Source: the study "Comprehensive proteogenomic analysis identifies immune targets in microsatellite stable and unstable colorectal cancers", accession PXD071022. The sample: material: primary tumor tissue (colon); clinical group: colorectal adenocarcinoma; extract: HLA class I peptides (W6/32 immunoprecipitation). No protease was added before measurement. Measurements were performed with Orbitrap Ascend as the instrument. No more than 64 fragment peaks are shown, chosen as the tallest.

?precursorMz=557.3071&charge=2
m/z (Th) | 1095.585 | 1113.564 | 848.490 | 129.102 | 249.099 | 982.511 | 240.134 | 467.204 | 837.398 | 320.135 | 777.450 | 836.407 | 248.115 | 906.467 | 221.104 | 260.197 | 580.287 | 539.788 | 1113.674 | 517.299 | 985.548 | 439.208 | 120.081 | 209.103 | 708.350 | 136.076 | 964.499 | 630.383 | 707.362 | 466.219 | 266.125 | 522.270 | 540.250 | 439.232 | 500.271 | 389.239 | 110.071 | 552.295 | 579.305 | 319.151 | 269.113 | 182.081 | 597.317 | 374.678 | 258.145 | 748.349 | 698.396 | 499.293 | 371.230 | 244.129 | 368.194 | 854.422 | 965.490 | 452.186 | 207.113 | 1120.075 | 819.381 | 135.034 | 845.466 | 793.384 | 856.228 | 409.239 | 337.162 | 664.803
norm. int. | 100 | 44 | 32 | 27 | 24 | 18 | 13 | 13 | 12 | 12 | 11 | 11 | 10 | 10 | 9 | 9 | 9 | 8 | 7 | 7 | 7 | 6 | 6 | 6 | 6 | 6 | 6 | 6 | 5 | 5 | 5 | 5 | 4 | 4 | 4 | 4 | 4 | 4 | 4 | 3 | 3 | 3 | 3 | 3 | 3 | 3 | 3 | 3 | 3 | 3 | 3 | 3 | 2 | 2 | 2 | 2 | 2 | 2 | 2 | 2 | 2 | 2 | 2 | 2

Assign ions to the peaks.
260.197 → y2 +KI
389.239 → y3 +E
517.299 → y4 +Q
630.383 → y5 +I
777.450 → y6 +F
848.490 → y7 +A
985.548 → y8 +H
266.125 → b2 +QH
337.162 → b3 +A
597.317 → b5 +FI
854.422 → b7 +QE
982.511 → b8 +K
371.230 → y3-18
499.293 → y4-18
500.271 → y4-17
248.115 → b2-18
249.099 → b2-17
319.151 → b3-18
320.135 → b3-17
466.219 → b4-18
467.204 → b4-17
579.305 → b5-18
580.287 → b5-17
707.362 → b6-18
708.350 → b6-17
836.407 → b7-18
964.499 → b8-18
965.490 → b8-17
209.103 → int(HA)
240.134 → int(EK-18)
258.145 → int(EK)
110.071 → immonium H
120.081 → immonium F

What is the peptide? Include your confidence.
QHAFIQEKI
Estimated confidence: firm
Also possible: n/a

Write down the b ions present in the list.
b2, b3, b5, b7 and b8.

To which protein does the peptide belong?
Serine/threonine-protein kinase PRP4 homolog (PRP4K, Q13523), residues 999 to 1007.

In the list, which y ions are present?
y2, y3, y4, y5, y6, y7 and y8.

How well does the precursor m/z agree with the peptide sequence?
Error in ppm: +1.6 (calculated m/z 557.3062).